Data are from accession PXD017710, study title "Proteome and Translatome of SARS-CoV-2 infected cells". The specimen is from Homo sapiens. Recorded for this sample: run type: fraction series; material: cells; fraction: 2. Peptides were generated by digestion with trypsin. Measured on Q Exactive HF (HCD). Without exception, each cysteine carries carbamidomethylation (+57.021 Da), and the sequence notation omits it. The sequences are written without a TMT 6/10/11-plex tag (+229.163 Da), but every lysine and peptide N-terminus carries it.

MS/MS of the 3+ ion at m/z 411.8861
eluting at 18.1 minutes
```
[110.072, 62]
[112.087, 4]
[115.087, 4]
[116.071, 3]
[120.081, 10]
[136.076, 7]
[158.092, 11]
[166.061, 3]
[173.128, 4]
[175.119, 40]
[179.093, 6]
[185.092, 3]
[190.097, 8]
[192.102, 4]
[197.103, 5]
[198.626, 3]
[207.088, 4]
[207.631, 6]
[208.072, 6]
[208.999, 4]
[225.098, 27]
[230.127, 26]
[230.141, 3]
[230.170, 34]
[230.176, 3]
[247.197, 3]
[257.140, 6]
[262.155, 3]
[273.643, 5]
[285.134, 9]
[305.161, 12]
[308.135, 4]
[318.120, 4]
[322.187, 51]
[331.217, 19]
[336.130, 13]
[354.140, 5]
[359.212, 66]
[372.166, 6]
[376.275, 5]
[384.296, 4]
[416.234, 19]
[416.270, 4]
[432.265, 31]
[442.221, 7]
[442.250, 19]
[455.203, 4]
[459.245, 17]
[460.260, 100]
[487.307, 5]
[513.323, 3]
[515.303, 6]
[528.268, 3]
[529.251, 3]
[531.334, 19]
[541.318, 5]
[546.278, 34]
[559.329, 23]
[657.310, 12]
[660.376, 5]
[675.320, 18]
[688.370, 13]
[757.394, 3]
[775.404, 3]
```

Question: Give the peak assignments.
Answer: 110.07 (immonium H) | 112.09 (immonium R-NH3) | 120.08 (immonium F) | 158.09 (y1-NH3) | 175.12 (y1) | 197.10 (internal SH-CO) | 207.09 (internal SH-H2O) | 225.10 (internal SH) | 230.13 (y3++) | 230.17 (whole tag) | 257.14 (internal HF-CO) | 273.64 (y4++) | 285.13 (internal HF) | 305.16 (y2-NH3) | 322.19 (y2) | 331.22 (a1) | 336.13 (internal ESH-H2O) | 354.14 (internal ESH) | 359.21 (b1) | 372.17 (internal SHF) | 432.27 (a2) | 442.22 (y3-NH3) | 442.25 (b2-H2O) | 459.25 (y3) | 460.26 (b2) | 528.27 (y4-H2O) | 529.25 (y4-NH3) | 531.33 (a3) | 541.32 (b3-H2O) | 546.28 (y4) | 559.33 (b3) | 657.31 (y5-H2O) | 660.38 (a4) | 675.32 (y5) | 688.37 (b4) | 757.39 (b5-H2O) | 775.40 (b5)

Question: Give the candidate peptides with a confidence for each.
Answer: ETVESHFR, probability 0.99

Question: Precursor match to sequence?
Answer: Since the calculated m/z is 411.8857, the error works out to +1.0 ppm.

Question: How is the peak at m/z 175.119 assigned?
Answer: m/z 175.119 represents y1, namely the last residue (R), charge 1+.

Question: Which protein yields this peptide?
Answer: Mechanosensitive cation channel TMEM63A (TMEM63A, O94886), residues 242 to 249.